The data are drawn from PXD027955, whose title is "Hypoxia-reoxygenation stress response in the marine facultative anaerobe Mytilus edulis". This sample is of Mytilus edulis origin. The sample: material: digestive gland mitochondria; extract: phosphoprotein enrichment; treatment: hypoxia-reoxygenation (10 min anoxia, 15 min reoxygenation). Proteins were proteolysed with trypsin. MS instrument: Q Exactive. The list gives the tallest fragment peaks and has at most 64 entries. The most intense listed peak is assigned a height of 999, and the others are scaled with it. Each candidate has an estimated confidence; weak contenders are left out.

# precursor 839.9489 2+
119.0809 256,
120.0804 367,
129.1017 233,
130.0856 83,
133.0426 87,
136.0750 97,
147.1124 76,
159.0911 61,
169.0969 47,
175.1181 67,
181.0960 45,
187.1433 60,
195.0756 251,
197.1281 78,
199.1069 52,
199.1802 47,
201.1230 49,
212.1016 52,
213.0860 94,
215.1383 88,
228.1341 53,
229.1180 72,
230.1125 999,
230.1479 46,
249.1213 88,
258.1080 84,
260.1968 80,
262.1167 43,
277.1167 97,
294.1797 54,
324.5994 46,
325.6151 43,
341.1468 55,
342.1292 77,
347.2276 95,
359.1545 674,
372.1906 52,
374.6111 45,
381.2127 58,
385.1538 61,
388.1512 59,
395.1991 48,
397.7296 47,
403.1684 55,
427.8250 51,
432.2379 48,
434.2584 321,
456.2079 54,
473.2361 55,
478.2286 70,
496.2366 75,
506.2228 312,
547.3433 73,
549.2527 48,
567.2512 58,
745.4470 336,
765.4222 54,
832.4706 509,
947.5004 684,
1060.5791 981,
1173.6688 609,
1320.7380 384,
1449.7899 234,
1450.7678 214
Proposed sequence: TQEFILDSPTLSSIK (99%)
Elemental formula: C75H123N17O26; Calculated monoisotopic mass: 1677.8825 Da; Mass error: +0.4 ppm; Share of listed intensity explained: 78%; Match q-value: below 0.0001; Measured neutral mass: 1677.883 Da; Residues whose order the peaks leave open: T1-Q2, P9-T10
Marked peaks: 120.0804 Imm-F, 129.1017 y1-H2O, 130.0856 y1-NH3, 147.1124 y1, 181.0960 PT-H2O internal, 187.1433 TL-CO internal, 197.1281 TL-H2O internal, 199.1069 PT internal, 201.1230 LS internal, 212.1016 b2-H2O, 213.0860 b2-NH3, 215.1383 TL internal, 229.1180 LD internal, 230.1125 b2, 249.1213 EF-CO internal, 258.1080 QE internal, 260.1968 y2, 277.1167 EF internal, 341.1468 b3-H2O, 342.1292 b3-NH3, 347.2276 y3, 359.1545 b3, 434.2584 y4, 478.2286 a4, 506.2228 b4, 547.3433 y5, 745.4470 y7, 832.4706 y8, 947.5004 y9, 1060.5791 y10, 1173.6688 y11, 1320.7380 y12, 1449.7899 y13